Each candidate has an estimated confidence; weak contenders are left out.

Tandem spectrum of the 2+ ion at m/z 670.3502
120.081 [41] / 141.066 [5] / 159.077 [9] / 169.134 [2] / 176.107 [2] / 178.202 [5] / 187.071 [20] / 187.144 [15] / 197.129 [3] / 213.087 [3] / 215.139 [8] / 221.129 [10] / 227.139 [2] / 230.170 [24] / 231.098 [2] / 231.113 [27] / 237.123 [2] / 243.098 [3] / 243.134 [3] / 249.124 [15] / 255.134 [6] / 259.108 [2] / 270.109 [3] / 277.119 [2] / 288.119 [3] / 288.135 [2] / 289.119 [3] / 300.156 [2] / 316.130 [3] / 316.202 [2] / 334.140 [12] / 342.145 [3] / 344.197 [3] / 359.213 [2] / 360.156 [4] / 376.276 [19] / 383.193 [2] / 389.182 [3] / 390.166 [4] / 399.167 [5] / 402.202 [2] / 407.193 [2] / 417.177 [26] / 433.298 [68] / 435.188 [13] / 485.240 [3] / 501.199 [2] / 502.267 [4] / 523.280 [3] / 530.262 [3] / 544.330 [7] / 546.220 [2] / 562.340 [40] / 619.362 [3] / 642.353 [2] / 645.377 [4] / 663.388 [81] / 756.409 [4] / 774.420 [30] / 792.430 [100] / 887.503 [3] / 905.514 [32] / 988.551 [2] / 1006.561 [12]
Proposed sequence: GEFTIETEGK[+229.1629] [99%]
Chemical formula: C56[13C]4H95N12[15N]O21; Error: -0.9 ppm; Observed mass: 1338.686 Da; Order taken from the database: G1-E2
Peak annotations:
120.081: imm. F
159.077: a2
187.071: b2
187.144: internal TI-CO
197.129: internal TI-H2O
213.087: internal ET-H2O
215.139: internal TI
221.129: internal FT-CO
230.170: whole tag
231.098: internal ET
231.113: internal FT-H2O
243.134: internal IE
249.124: internal FT
259.108: internal EF-H2O
270.109: internal TEG-H2O
277.119: internal EF
288.119: internal TEG
316.130: b3-H2O
334.140: b3
376.276: y1
407.193: a4
417.177: b4-H2O
433.298: y2
435.188: b4
530.262: b5-H2O
544.330: y3-H2O
562.340: y3
645.377: y4-H2O
663.388: y4
774.420: y5-H2O
792.430: y5
887.503: y6-H2O
905.514: y6
988.551: y7-H2O
1006.561: y7

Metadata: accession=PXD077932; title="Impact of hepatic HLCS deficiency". Taxon: Mus musculus. Sample details: run type: fraction series; material: liver; genotype: Hlcs floxed; time: 24 h fasted; tmt mix: eGFP-injected control and iCre-injected Hlcs liver knockout; fraction: 6. Protease for the digest: trypsin. The fragmentation method was HCD, and the measurements were made on Orbitrap Fusion Lumos.